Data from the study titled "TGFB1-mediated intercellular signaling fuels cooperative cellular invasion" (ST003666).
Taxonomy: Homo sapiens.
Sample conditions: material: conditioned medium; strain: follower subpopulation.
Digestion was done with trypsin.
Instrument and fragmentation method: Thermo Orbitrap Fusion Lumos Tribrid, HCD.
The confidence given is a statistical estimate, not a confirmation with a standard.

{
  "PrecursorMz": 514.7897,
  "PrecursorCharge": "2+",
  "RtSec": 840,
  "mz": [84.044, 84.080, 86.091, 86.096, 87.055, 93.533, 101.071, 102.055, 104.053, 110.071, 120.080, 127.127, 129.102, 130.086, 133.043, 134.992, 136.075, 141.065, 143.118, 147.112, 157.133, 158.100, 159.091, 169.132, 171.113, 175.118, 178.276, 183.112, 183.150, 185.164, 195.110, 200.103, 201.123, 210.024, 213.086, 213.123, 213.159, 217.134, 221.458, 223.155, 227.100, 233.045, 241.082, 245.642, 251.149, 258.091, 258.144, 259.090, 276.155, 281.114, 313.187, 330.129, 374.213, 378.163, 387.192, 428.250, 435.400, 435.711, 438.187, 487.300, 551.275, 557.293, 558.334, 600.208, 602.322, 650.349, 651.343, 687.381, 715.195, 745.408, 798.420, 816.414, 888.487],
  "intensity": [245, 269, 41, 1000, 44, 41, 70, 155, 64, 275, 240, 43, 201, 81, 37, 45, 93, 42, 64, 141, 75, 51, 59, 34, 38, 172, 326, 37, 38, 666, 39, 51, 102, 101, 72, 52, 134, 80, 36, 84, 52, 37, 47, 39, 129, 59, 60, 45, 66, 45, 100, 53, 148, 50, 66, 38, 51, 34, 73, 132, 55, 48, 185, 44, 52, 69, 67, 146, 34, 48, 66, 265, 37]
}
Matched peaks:
y1+ +R	175.118
y3+ +AQ	374.213
y4+ +L	487.300
y5+ +A	558.334
y6+ +E	687.381
y7+ +E	816.414
b2+ +LV	213.159
y7-H2O+	798.420
a2+	185.164
int LAQ	313.187
int EEA	330.129
E-H2O immonium	84.044
L/I immonium	86.096
Q immonium	101.071
E immonium	102.055
Sequence: LVEEALAQR
Posterior probability: 99%
Alternative assignments: none
Theoretical neutral mass: 1027.5662 Da; Error: -1.3 ppm; Bond coverage: 6 of 8; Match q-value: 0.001; Peptide ends: one end was not made by the enzyme